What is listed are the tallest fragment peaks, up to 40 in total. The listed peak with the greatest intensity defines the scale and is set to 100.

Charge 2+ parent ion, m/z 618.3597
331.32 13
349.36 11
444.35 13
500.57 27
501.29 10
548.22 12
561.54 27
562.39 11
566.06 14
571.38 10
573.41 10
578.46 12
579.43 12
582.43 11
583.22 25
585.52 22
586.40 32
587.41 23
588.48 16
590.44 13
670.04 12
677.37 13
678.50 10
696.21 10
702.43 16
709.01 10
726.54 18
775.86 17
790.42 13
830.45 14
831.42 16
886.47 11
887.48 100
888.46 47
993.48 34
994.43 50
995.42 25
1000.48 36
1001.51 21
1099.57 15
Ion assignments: y4 (548.22) | y5 (677.37) | y6 (790.42) | y7 (887.48) | y7²⁺ (444.35) | y8 (1000.48) | y9 (1099.57) | b3 (349.36) | b3-H2O (331.32) | y8 M+1 (1001.51)
Best hit: K[+8.0142]VLPLEEAYR[+10.0083] (99%)
Modified residues: a heavy SILAC label on K1 and a heavy SILAC label on R10; Chemical formula: C44[13C]12H92N8[15N]6O16; Mass error: +0.7 ppm; Bond coverage: 6 of 9; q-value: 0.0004; Species: Homo sapiens; Observed mass: 1234.705 Da

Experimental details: The sample was taken from Homo sapiens. The study identifies interaction partners of the retromer-associated sorting nexin SNX3 in human cells to understand how SNX3-retromer sorts the Wnt chaperone Wntless. GFP, GFP-SNX3 and GFP-SNX12 expressing RPE-1 cells were SILAC-labelled, immunoisolated with GFP traps, pooled and analysed together in one multiplexed LC-MS/MS dataset. Recorded for this sample: strain: RPE-1; material: cell lysate; extract: GFP nanotrap immunoprecipitation; silac channels: GFP (light), GFP-SNX3 (medium), GFP-SNX12 (heavy). Digestion was done with trypsin. Instrument used: LTQ Orbitrap Velos. Fragmentation used: CID. The fragment scans are low resolution (about ±0.5 m/z).